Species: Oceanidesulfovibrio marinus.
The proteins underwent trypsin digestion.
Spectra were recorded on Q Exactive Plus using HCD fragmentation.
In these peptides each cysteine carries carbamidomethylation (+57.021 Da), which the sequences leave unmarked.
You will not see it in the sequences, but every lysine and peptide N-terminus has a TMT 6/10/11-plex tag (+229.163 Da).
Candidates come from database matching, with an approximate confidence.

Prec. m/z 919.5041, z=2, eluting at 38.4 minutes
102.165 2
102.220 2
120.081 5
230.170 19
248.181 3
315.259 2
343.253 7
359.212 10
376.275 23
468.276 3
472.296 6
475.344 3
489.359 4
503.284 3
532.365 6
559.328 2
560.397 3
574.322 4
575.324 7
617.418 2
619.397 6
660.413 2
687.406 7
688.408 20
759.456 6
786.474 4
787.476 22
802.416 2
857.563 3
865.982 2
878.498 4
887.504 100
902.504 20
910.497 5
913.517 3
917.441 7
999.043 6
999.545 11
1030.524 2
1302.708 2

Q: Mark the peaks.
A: y1 +K = 376.275, y2 +L = 489.359, y3 +A = 560.397, b1 +E = 359.212, b2 +I = 472.296, b3 +S = 559.328, b5 +NE = 802.416, b6 +D = 917.441, b7 +L = 1030.524, y6-CH4SO = 857.563, y10-CH4SO = 1302.708, p-CH4SO++ = 887.504, p-H2O++ = 910.497, intact tag = 230.170

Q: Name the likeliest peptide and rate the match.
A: EISNEDLTM[Oxidation]ALK
Confidence in the match: 0.99
Other possibilities: none

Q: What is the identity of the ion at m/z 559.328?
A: The identity of the m/z 559.328 peak is b3: the first 3 residues (EIS), charge 1+.

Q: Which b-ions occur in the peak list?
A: b1, b2, b3, b5, b6 and b7.

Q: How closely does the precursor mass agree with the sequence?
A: The theoretical m/z is 919.5027, which gives an error of +1.5 ppm.

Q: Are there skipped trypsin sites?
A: No site was missed.